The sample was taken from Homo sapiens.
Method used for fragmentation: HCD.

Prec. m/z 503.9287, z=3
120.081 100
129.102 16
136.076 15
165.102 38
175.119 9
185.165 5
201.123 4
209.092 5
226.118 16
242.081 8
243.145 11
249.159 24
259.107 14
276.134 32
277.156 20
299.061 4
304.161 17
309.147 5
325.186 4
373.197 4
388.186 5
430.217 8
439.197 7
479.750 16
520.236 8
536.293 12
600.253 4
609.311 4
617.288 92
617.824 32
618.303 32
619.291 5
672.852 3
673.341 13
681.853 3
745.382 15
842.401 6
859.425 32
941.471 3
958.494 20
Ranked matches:
1. FQYLVNKPSEER	0.99
Monoisotopic mass: 1508.7623 Da; Explained intensity: 78%; Protein match: Ribonucleoside-diphosphate reductase subunit M2 B (RRM2B, Q7LG56); Residues: 239-250; Order not shown by the fragments: S9-E10
Explained peaks: F immonium 120.081, Y immonium 136.076, y1 175.119, NK internal 243.145, YL-CO internal 249.159, b2-NH3 259.107, b2 276.134, YL internal 277.156, y2 304.161, y5++ 309.147, y6++ 373.197, y7++ 430.217, b3 439.197, y8++ 479.750, y4 520.236, y9++ 536.293, y10-NH3++ 609.311, y5 617.288, y10++ 617.824, y11-H2O++ 672.852, y11-NH3++ 673.341, y11++ 681.853, y6 745.382, y7-NH3 842.401, y7 859.425, y8-NH3 941.471, y8 958.494